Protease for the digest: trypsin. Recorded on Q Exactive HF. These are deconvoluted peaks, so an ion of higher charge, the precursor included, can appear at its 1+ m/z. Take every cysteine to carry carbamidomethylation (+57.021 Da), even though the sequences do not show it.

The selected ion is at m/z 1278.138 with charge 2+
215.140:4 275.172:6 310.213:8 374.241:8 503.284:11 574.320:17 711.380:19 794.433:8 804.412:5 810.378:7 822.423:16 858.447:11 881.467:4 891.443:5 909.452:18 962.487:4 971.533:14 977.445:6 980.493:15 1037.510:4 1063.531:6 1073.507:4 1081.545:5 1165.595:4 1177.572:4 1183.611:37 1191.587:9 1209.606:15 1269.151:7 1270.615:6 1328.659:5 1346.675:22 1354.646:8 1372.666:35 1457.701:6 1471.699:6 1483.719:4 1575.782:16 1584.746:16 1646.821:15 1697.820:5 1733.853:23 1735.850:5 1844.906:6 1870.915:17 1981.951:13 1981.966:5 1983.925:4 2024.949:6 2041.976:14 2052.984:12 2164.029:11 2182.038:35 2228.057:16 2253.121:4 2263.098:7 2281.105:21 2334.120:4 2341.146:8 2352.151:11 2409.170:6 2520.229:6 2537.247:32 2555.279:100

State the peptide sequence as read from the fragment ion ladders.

Precursor (2+) at m/z 1278.138: neutral mass 2554.261 Da.

The y ladder begins at 19.018 (water plus a proton) and is read from the C-terminus:
y? 275.172: +256.154 = a gap consistent with K + Q
y? 374.241: +99.069 = V
y? 503.284: +129.043 = E
y? 574.320: +71.036 = A
y? 711.380: +137.060 = H
y? 858.447: +147.067 = F
y? 971.533: +113.086 = L/I
y? 1183.611: +212.078 = a gap consistent with D + P
y? 1346.675: +163.064 = Y
y? 1575.782: +229.107 = a gap consistent with Q + T
y? 1646.821: +71.039 = A
y? 1733.853: +87.032 = S
y? 1870.915: +137.062 = H
y? 2041.976: +171.061 = a gap consistent with G + N
y? 2228.057: +186.081 = W
y? 2341.146: +113.089 = L/I
End of the y ladder to MH+: 214.12 = a gap consistent with L/I + T

b series read N-terminus first; origin at a proton (1.007):
b2 215.140: +214.133 = a gap consistent with L/I + T
b? 822.423: +607.283 = a gap, left open
b? 909.452: +87.029 = S
b? 980.493: +71.041 = A
b? 1081.545: +101.052 = T
b? 1209.606: +128.061 = Q
b? 1372.666: +163.060 = Y
b? 1584.746: +212.080 = a gap consistent with D + P
b? 1697.820: +113.074 = L/I
b? 1844.906: +147.086 = F
b? 1981.951: +137.045 = H
b? 2052.984: +71.033 = A
b? 2182.038: +129.054 = E
b? 2281.105: +99.067 = V
b? 2352.151: +71.046 = A
b? 2409.170: +57.019 = G
What is left from the last b ion to MH+ less water: 128.09 = K

Result: <214.133>LW<171.061>HSATQY<212.080>LFHAEVAGK, incomplete where a mass is shown. L stands for leucine or isoleucine, which have the same mass.

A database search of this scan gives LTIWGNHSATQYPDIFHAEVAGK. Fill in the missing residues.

- LT: calculated 214.132, observed 214.133
- GN: calculated 171.064, observed 171.061
- PD: calculated 212.080, observed 212.080
Its calculated mass is 2554.260 Da, and the precursor gives 2554.261.

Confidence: near certain
Explained peaks: 275.172 (y3); 374.241 (y4); 503.284 (y5); 574.320 (y6); 711.380 (y7); 858.447 (y8); 971.533 (y9); 1183.611 (y11); 1346.675 (y12); 1575.782 (y14); 1646.821 (y15); 1733.853 (y16); 1870.915 (y17); 2041.976 (y19); 2228.057 (y20); 2341.146 (y21); 215.140 (b2); 822.423 (b7); 909.452 (b8); 980.493 (b9); 1081.545 (b10); 1209.606 (b11); 1372.666 (b12); 1584.746 (b14); 1697.820 (b15); 1844.906 (b16); 1981.951 (b17); 2052.984 (b18); 2182.038 (b19); 2281.105 (b20); 2352.151 (b21); 2409.170 (b22); 1165.595 (y11-H2O); 1328.659 (y12-H2O); 1457.701 (y13-NH3); 2024.949 (y19-NH3); 310.213 (b3-H2O); 804.412 (b7-H2O); 891.443 (b8-H2O); 962.487 (b9-H2O); 1063.531 (b10-H2O); 1191.587 (b11-H2O); 1354.646 (b12-H2O); 2164.029 (b19-H2O); 2263.098 (b20-H2O); 2334.120 (b21-H2O); 794.433 (a7); 881.467 (a8); 2253.121 (a20); 2555.279 (prec)